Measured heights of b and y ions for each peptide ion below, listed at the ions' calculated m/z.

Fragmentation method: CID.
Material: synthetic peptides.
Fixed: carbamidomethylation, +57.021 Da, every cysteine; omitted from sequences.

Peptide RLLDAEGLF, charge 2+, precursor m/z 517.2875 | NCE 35
166.0863/220 <y1>
279.1703/20 <y2>
336.1918/40 <y3>
378.2060/70 <b7^2+>
383.2765/20 <b3>
434.7480/880 <b8^2+>
465.2344/40 <y4>
498.3035/40 <b4>
536.2715/20 <y5>
569.3406/40 <b5>
651.2985/20 <y6>
698.3832/120 <b6>
755.4046/330 <b7>
868.4887/1000 <b8>

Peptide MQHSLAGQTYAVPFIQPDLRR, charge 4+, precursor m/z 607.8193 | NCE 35
260.1064/30 <b2>
381.2207/90 <y9^3+>
414.2435/30 <y10^3+>
427.2029/45 <b8^2+>
477.7267/90 <b9^2+>
492.2770/60 <y12^3+>
522.8011/30 <y8^2+>
525.9596/104 <y13^3+>
559.3311/164 <y4>
568.6458/15 <y14^3+>
571.3275/1000 <y9^2+>
587.6530/45 <y15^3+>
594.7770/209 <b11^2+>
597.2814/45 <b5>
620.8617/224 <y10^2+>
644.3112/164 <b12^2+>
656.3839/657 <y5>
668.3185/45 <b6>
678.0374/30 <y18^3+>
723.7236/15 <y19^3+>
725.3399/45 <b7>
737.9119/403 <y12^2+>
788.4357/299 <y13^2+>
853.3985/60 <b8>
954.4462/30 <b9>

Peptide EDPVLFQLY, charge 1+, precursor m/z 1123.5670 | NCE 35
423.2238/80 <y3>
441.1980/20 <b4>
554.2820/70 <b5>
570.2922/40 <y4>
683.3763/120 <y5>
701.3505/260 <b6>
829.4091/390 <b7>
879.4974/160 <y7>
942.4931/1000 <b8>

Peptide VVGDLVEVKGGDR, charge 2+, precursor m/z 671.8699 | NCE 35
199.1441/20 <b2>
256.1656/10 <b3>
347.1674/40 <y3>
371.1925/110 <b4>
380.7010/20 <y7^2+>
404.1888/410 <y4>
430.2352/40 <y8^2+>
470.2791/20 <b9^2+>
484.2766/180 <b5>
486.7773/310 <y9^2+>
532.2838/350 <y5>
544.2908/120 <y10^2+>
572.8015/1000 <y11^2+>
583.3450/90 <b6>
584.8140/30 <b12^2+>
622.3357/240 <y12^2+>
631.3522/390 <y6>
712.3876/150 <b7>
760.3948/830 <y7>
811.4560/120 <b8>
859.4632/630 <y8>
939.5510/30 <b9>
972.5472/230 <y9>
996.5724/20 <b10>
1053.5939/10 <b11>
1087.5742/40 <y10>
1144.5957/450 <y11>
1168.6208/140 <b12>

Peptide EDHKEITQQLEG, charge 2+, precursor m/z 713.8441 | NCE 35
318.1660/40 <y3>
382.1357/50 <b3>
427.2061/100 <b7^2+>
446.2245/80 <y4>
491.2354/40 <b8^2+>
510.2307/120 <b4>
523.2798/110 <y9^2+>
555.2647/80 <b9^2+>
574.2831/70 <y5>
591.8093/190 <y10^2+>
611.8068/430 <b10^2+>
639.2733/1000 <b5>
649.3228/190 <y11^2+>
675.3308/260 <y6>
676.3281/850 <b11^2+>
752.3574/230 <b6>
788.4149/20 <y7>
853.4050/70 <b7>
917.4575/20 <y8>
981.4636/130 <b8>
1045.5524/40 <y9>
1109.5222/80 <b9>
1222.6062/30 <b10>

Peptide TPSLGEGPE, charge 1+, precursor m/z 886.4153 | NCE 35
286.1397/20 <b3>
302.1347/180 <y3>
399.2238/110 <b4>
431.1772/60 <y4>
456.2453/80 <b5>
488.1987/410 <y5>
585.2878/1000 <b6>
601.2828/450 <y6>
642.3093/540 <b7>
688.3148/560 <y7>
739.3621/100 <b8>
785.3676/230 <y8>

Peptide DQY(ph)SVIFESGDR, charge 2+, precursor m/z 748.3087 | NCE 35
244.0928/40 <b2>
290.1459/40 <y2>
347.1674/50 <y3>
355.6588/20 <y6^2+>
412.2009/80 <y7^2+>
434.1994/230 <y4>
461.7351/10 <y8^2+>
487.1225/150 <b3>
505.2511/40 <y9^2+>
563.2420/280 <y5>
574.1545/120 <b4>
626.7659/60 <y10^2+>
673.2229/200 <b5>
690.7952/140 <y11^2+>
710.3104/1000 <y6>
786.3069/290 <b6>
823.3945/500 <y7>
922.4629/110 <y8>
933.3754/140 <b7>
1009.4949/180 <y9>
1062.4180/140 <b8>
1149.4500/90 <b9>
1206.4714/10 <b10>
1252.5245/170 <y10>
1321.4984/40 <b11>

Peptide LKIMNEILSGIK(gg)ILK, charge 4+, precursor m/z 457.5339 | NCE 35
147.1128/90 <y1>
242.1863/70 <b2>
243.5058/40 <y5^3+>
243.6591/30 <b4^2+>
260.1969/130 <y2>
300.6805/30 <b5^2+>
308.2130/140 <y4^2+>
329.2183/70 <y8^3+>
355.2704/30 <b3>
364.7551/150 <y5^2+>
373.2809/220 <y3>
393.2658/80 <y6^2+>
409.9272/20 <y10^3+>
421.7439/140 <b7^2+>
436.7818/460 <y7^2+>
447.9415/30 <y11^3+>
478.2859/50 <b8^2+>
485.6182/80 <b12^3+>
486.3109/40 <b4>
491.6217/20 <y12^3+>
493.3239/1000 <y8^2+>
521.8019/30 <b9^2+>
523.3129/50 <b13^3+>
529.3164/180 <y13^3+>
549.8659/220 <y9^2+>
550.3126/250 <b10^2+>
561.0076/30 <b14^3+>
572.0147/500 <y14^3+>
600.3538/20 <b5>
606.8547/30 <b11^2+>
614.3872/110 <y10^2+>
615.4188/250 <y4>
671.4086/60 <y11^2+>
727.9236/80 <b12^2+>
728.5029/80 <y5>
729.3964/280 <b6>
736.9289/20 <y12^2+>
784.4656/200 <b13^2+>
785.5244/110 <y6>
841.0077/30 <b14^2+>
842.4804/80 <b7>
872.5564/80 <y7>
955.5645/20 <b8>
1099.6180/20 <b10>
1212.7020/10 <b11>

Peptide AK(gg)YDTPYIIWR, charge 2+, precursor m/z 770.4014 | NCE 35
314.1823/230 <b2>
361.1983/300 <y2>
474.2823/460 <y3>
477.2456/270 <b3>
587.3664/90 <y4>
592.2725/160 <b4>
613.8138/10 <y9^2+>
693.3203/320 <b5>
734.8828/130 <y10^2+>
750.4297/40 <y5>
847.4825/810 <y6>
948.5302/450 <y7>
953.4363/50 <b7>
1063.5571/480 <y8>
1066.5204/300 <b8>
1179.6045/300 <b9>
1226.6205/1000 <y9>
1365.6837/80 <b10>

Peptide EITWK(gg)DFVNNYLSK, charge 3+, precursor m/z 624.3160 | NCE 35
234.1448/60 <y2>
243.1339/30 <b2>
344.1816/20 <b3>
347.2289/40 <y3>
369.6927/60 <y6^2+>
419.2269/90 <y7^2+>
492.7611/80 <y8^2+>
510.2922/70 <y4>
517.7507/20 <b7^2+>
530.2609/20 <b4>
550.2745/140 <y9^2+>
567.2849/30 <b8^2+>
671.3435/1000 <y10^2+>
738.3781/680 <y6>
764.3832/330 <y11^2+>
772.3988/10 <b5>
814.9070/560 <y12^2+>
819.4016/20 <b12^2+>
837.4465/200 <y7>
862.9175/10 <b13^2+>
871.4490/10 <y13^2+>
984.5149/20 <y8>
1099.5419/20 <y9>

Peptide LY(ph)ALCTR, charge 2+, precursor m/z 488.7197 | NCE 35
175.1190/40 <y1>
276.1666/110 <y2>
310.6629/200 <y5^2+>
357.1210/600 <b2>
428.1581/270 <b3>
432.1777/10 <y6^2+>
436.1973/380 <y3>
541.2422/130 <b4>
549.2814/190 <y4>
620.3185/1000 <y5>
701.2728/30 <b5>
802.3205/10 <b6>
863.3481/170 <y6>

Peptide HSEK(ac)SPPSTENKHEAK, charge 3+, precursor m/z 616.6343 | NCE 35
218.1499/120 <y2>
225.0982/80 <b2>
306.1428/40 <b5^2+>
347.1925/40 <y3>
354.1408/60 <b3>
363.6983/60 <y6^2+>
403.1956/10 <b7^2+>
428.2196/10 <y7^2+>
446.7116/10 <b8^2+>
478.7434/40 <y8^2+>
484.2514/220 <y4>
524.2463/80 <b4>
561.7567/50 <b10^2+>
570.7858/70 <y10^2+>
611.2784/1000 <b5>
612.3464/30 <y5>
619.3122/20 <y11^2+>
662.8282/70 <y12^2+>
708.3311/20 <b6>
726.3893/50 <y6>
747.8810/110 <y13^2+>
751.3552/20 <b13^2+>
812.4023/260 <y14^2+>
815.8764/650 <b14^2+>
851.3950/340 <b15^2+>
855.9183/470 <y15^2+>
892.4159/30 <b8>
956.4796/40 <y8>
993.4636/20 <b9>
1043.5116/50 <y9>
1122.5062/60 <b10>
1140.5643/60 <y10>
1236.5491/20 <b11>
1237.6172/60 <y11>
1364.6440/10 <b12>

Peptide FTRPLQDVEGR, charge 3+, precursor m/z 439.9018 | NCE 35
175.1190/10 <y1>
230.6293/50 <y4^2+>
232.1404/200 <y2>
249.1234/140 <b2>
288.1428/50 <y5^2+>
308.1843/80 <b5^2+>
352.1721/80 <y6^2+>
361.1830/760 <y3>
372.2136/1000 <b6^2+>
405.2245/90 <b3>
429.7271/280 <b7^2+>
457.2405/130 <y8^2+>
460.2514/260 <y4>
479.2613/410 <b8^2+>
535.2911/540 <y9^2+>
543.7825/110 <b9^2+>
575.2784/980 <y5>
585.8149/470 <y10^2+>
615.3613/170 <b5>
703.3369/40 <y6>
743.4199/90 <b6>
858.4468/100 <b7>

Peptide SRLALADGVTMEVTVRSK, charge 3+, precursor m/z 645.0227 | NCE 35
234.1448/60 <y2>
244.1404/50 <b2>
245.1608/10 <y4^2+>
295.6847/30 <y5^2+>
306.6950/20 <b6^2+>
345.2189/80 <y6^2+>
357.2245/50 <b3>
390.2459/160 <y3>
392.7192/70 <b8^2+>
409.7402/130 <y7^2+>
428.2616/110 <b4>
442.2534/80 <b9^2+>
475.2604/230 <y8^2+>
489.3144/280 <y4>
492.7773/390 <b10^2+>
525.7842/570 <y9^2+>
541.3456/130 <b5>
558.2975/70 <b11^2+>
575.3184/60 <y10^2+>
590.3621/1000 <y5>
603.8292/480 <y11^2+>
612.3828/200 <b6>
622.8188/150 <b12^2+>
661.3427/50 <y12^2+>
672.3530/90 <b13^2+>
689.4304/830 <y6>
696.8612/30 <y13^2+>
722.8768/110 <b14^2+>
727.4097/420 <b7>
753.4033/50 <y14^2+>
772.4111/10 <b15^2+>
784.4312/430 <b8>
788.9218/90 <y15^2+>
818.4730/750 <y7>
845.4638/190 <y16^2+>
850.4616/440 <b16^2+>
883.4996/760 <b9>
893.9777/160 <b17^2+>
923.5144/10 <y17^2+>
949.5135/400 <y8>
984.5472/370 <b10>
1050.5612/340 <y9>
1115.5878/120 <b11>
1244.6304/130 <b12>
1343.6987/10 <b13>